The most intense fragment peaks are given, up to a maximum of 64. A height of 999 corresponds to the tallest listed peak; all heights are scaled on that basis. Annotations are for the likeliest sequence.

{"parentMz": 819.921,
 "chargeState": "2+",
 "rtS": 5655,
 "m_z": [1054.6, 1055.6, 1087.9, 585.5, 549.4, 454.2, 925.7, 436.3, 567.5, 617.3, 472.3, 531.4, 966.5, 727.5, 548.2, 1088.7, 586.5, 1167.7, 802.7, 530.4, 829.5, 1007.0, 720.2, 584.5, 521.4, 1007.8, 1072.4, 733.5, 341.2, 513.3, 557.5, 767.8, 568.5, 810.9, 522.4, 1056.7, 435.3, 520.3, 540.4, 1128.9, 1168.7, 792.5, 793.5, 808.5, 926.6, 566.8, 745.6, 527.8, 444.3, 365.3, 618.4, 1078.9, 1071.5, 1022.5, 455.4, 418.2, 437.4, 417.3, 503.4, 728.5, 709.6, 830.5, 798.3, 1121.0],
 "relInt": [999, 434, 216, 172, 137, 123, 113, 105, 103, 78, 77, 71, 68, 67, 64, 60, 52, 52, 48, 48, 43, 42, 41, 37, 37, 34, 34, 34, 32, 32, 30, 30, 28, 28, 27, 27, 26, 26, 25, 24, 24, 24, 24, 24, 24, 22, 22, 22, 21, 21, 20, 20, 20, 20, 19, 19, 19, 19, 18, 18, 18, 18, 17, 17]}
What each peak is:
* 520.3 = y4
* 617.3 = y5
* 829.5 = y7
* 1054.6 = y9
* 527.8 = y9^2
* 1167.7 = y10
* 584.5 = y10^2
* 472.3 = b5
* 585.5 = b6
* 454.2 = b5-H2O
* 567.5 = b6-H2O
* 792.5 = b8-H2O
* 444.3 = a5
* 557.5 = a6
* 455.4 = b5-H2O+i
* 568.5 = b6-H2O+i
* 586.5 = b6+i
* 618.4 = y5+i
* 830.5 = y7+i
* 1055.6 = y9+i
* 1168.7 = y10+i
Possible peptides:
* SLLSAIPQPDPESER 90%
Modifications: none
Elemental formula: C70H115N19O26
Theoretical neutral mass: 1637.8261 Da
Explained intensity: 57%
Bond coverage: 5 of 14
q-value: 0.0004
Taxon: Staphylococcus aureus
Precursor neutral mass: 1637.827 Da

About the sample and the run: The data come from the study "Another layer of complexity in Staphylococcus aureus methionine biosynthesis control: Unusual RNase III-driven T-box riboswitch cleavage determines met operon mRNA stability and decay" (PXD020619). Sample source (organism): Staphylococcus aureus subsp. aureus str. Newman. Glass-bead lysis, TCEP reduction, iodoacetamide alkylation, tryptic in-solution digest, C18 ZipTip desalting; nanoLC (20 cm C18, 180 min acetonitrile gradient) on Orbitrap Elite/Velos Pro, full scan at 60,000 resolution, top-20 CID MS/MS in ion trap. The protease used was trypsin. MS/MS fragmentation: CID. Low-resolution MS/MS; allow 0.5 m/z on fragment masses.